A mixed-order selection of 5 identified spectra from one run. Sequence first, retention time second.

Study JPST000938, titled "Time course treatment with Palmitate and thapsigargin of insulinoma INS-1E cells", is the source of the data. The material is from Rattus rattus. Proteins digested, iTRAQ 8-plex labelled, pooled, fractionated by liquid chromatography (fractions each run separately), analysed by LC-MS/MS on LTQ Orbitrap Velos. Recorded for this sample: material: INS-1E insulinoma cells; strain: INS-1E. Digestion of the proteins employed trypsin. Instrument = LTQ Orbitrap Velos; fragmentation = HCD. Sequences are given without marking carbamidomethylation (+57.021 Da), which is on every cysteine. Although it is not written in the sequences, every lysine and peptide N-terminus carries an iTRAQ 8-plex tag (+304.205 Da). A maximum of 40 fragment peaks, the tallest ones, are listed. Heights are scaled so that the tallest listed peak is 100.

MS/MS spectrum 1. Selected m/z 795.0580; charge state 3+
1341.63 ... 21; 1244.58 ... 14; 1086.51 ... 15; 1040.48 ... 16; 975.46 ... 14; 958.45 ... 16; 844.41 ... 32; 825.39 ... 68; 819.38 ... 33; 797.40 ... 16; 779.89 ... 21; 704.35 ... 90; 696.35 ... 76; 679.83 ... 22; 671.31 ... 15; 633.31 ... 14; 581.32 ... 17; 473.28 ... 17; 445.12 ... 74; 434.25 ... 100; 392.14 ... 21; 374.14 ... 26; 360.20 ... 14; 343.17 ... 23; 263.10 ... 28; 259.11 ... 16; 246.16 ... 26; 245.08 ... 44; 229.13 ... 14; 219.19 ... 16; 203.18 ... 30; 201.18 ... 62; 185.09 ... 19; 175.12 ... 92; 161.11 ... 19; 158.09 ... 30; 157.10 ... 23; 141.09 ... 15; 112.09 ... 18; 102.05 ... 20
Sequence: EFDELSPSAQRDACLNAR
Confidence: firm
Interpreted peaks: 102.05 is imm(E); 112.09 is imm(R-NH3); 157.10 is int SP-CO; 158.09 is y1-NH3; 175.12 is y1; 185.09 is int SP; 229.13 is y2-NH3; 245.08 is int DE; 246.16 is y2; 263.10 is int FD; 343.17 is y3-NH3; 360.20 is y3; 374.14 is int FDE-H2O; 392.14 is int FDE; 434.25 is b1; 473.28 is y4; 581.32 is b2; 633.31 is y5; 671.31 is y12-NH3(2+); 679.83 is y12(2+); 696.35 is b3; 704.35 is y6; 779.89 is y14(2+); 797.40 is a4; 819.38 is y7; 825.39 is b4; 844.41 is y15(2+); 958.45 is y8-NH3; 1086.51 is y9-NH3; 1244.58 is y11-NH3; 1341.63 is y12-NH3
Retention time: 55.2 min

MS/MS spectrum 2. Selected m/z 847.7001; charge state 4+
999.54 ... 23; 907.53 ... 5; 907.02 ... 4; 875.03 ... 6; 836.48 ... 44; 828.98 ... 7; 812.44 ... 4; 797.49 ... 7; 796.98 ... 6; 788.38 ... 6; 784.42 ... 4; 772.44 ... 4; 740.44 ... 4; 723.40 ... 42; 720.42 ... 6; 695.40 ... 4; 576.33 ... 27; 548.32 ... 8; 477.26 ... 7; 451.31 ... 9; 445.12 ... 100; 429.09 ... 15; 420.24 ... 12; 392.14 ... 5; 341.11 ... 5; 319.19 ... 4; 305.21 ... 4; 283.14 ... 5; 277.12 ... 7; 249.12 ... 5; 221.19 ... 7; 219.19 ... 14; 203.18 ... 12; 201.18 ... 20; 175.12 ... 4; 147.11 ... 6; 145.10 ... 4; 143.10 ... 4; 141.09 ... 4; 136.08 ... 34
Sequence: DGVFLYFEDNAGVIVNNKGEM[Oxidation]K
Confidence: good
Interpreted peaks: 136.08 is imm(Y); 249.12 is int FE-CO; 277.12 is int FE; 305.21 is tag ion; 392.14 is int FED; 420.24 is b1; 451.31 is y1; 477.26 is b2; 576.33 is b3; 695.40 is a4; 720.42 is y4-CH4SO; 723.40 is b4; 740.44 is y8-CH4SO(2+); 772.44 is y8(2+); 784.42 is y4; 796.98 is y9-CH4SO(2+); 797.49 is y9-CH4SO(2+) isotope; 828.98 is y9(2+); 836.48 is b5; 875.03 is y11-CH4SO(2+); 907.02 is y11(2+); 907.53 is y11(2+) isotope; 999.54 is b6
Retention time: 77.1 min

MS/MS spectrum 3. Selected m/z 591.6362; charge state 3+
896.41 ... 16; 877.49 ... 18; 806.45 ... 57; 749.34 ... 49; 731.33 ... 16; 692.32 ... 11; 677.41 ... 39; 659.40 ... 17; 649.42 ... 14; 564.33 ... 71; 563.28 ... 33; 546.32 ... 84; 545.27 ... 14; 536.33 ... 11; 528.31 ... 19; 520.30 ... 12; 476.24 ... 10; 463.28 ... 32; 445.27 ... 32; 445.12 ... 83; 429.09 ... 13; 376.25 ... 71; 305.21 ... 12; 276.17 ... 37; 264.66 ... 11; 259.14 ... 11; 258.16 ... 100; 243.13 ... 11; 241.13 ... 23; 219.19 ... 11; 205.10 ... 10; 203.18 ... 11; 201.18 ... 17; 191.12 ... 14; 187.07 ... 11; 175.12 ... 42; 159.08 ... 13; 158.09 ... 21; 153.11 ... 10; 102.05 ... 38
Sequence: ASTLEAFGESAETR
Confidence: firm
Interpreted peaks: 102.05 is imm(E); 158.09 is y1-NH3; 159.08 is int SA; 175.12 is y1; 187.07 is int GE; 205.10 is int FG; 243.13 is int LE; 258.16 is y2-H2O; 276.17 is y2; 305.21 is tag ion; 376.25 is b1; 445.27 is b2-H2O; 463.28 is b2; 476.24 is y4; 536.33 is a3; 545.27 is y5-H2O; 546.32 is b3-H2O; 563.28 is y5; 564.33 is b3; 649.42 is a4; 659.40 is b4-H2O; 677.41 is b4; 692.32 is y6; 731.33 is y7-H2O; 749.34 is y7; 806.45 is b5; 877.49 is b6; 896.41 is y8
Retention time: 63.2 min

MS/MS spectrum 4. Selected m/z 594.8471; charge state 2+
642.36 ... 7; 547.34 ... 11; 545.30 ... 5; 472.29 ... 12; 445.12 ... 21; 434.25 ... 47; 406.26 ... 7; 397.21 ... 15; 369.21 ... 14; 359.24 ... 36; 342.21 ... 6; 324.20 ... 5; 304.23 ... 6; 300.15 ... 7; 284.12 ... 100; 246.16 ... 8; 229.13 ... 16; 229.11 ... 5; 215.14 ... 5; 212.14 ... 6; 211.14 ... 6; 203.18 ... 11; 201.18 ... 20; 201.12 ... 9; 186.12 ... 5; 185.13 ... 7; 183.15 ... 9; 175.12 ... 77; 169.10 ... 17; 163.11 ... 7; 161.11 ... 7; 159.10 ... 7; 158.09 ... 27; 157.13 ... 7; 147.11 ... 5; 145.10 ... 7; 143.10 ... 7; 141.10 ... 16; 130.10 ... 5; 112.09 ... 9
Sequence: ELPADLAR
Confidence: firm
Interpreted peaks: 112.09 is imm(R-NH3); 141.10 is int PA-CO; 157.13 is int LA-CO; 158.09 is y1-NH3; 169.10 is int PA; 175.12 is y1; 183.15 is int LP-CO; 185.13 is int LA; 211.14 is int LP; 229.13 is y2-NH3; 246.16 is y2; 284.12 is int PAD; 300.15 is int ADL; 342.21 is y3-NH3; 359.24 is y3; 397.21 is int LPAD; 406.26 is a1; 434.25 is b1; 545.30 is y5; 547.34 is b2; 642.36 is y6
Retention time: 50.8 min

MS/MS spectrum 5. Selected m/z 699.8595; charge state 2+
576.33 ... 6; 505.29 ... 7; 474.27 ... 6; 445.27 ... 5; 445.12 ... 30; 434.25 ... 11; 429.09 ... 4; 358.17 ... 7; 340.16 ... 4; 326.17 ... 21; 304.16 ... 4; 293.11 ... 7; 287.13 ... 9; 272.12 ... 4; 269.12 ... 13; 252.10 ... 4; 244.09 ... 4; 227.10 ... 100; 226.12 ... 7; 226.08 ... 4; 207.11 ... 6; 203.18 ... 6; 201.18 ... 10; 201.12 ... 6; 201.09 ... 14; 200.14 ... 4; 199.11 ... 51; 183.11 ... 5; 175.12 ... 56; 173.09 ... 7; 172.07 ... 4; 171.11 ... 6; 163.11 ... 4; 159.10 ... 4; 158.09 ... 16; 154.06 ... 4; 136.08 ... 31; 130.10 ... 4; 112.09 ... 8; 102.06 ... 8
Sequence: EAAYENLER
Confidence: firm
Interpreted peaks: 102.06 is imm(E); 112.09 is imm(R-NH3); 136.08 is imm(Y); 158.09 is y1-NH3; 175.12 is y1; 287.13 is y2-NH3; 304.16 is y2; 434.25 is b1; 505.29 is b2; 576.33 is b3
Retention time: 45.6 min